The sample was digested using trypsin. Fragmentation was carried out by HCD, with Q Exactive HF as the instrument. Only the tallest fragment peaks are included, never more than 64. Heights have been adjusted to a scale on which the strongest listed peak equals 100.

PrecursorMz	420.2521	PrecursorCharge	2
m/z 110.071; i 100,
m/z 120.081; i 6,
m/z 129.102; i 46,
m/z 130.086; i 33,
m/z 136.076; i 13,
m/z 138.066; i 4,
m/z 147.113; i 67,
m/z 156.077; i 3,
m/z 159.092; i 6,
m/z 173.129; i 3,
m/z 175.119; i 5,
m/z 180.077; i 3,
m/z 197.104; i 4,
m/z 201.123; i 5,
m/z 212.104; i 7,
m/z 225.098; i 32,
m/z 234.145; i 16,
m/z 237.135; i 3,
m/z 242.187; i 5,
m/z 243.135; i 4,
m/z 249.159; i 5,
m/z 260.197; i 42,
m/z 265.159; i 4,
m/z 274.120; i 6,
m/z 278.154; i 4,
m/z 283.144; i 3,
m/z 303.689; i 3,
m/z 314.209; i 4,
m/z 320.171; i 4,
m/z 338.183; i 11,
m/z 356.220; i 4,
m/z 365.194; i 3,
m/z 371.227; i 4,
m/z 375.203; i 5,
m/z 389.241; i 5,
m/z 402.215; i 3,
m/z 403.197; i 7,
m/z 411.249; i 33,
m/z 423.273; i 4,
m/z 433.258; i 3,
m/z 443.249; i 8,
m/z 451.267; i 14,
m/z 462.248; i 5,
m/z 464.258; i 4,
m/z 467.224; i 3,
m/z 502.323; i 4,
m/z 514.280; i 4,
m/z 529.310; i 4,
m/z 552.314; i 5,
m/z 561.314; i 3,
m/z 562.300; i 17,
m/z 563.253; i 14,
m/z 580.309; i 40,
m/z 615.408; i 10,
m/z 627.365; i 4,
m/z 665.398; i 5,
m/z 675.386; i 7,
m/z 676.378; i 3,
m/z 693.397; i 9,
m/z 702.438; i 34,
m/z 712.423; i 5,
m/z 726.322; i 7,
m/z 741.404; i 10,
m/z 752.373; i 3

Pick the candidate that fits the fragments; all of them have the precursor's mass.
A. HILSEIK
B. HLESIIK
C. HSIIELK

C; HSIIELK.

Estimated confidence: 99%
Assigned peaks:
| m/z | ion |
|---|---|
| 110.071 | imm. H |
| 129.102 | y1-18 |
| 130.086 | y1-17 |
| 147.113 | y1 |
| 173.129 | int(SI-28) |
| 197.104 | a2 |
| 201.123 | int(SI) |
| 225.098 | b2 |
| 242.187 | y2-18 |
| 243.135 | int(IE) |
| 260.197 | y2 |
| 314.209 | int(SII) |
| 320.171 | b3-18 |
| 338.183 | b3 |
| 356.220 | int(IIE) |
| 371.227 | y3-18 |
| 389.241 | y3 |
| 411.249 | prec-18(2+) |
| 423.273 | a4 |
| 433.258 | b4-18 |
| 443.249 | int(SIIE) |
| 451.267 | b4 |
| 502.323 | y4 |
| 552.314 | a5 |
| 562.300 | b5-18 |
| 580.309 | b5 |
| 615.408 | y5 |
| 665.398 | a6 |
| 675.386 | b6-18 |
| 693.397 | b6 |
| 702.438 | y6 |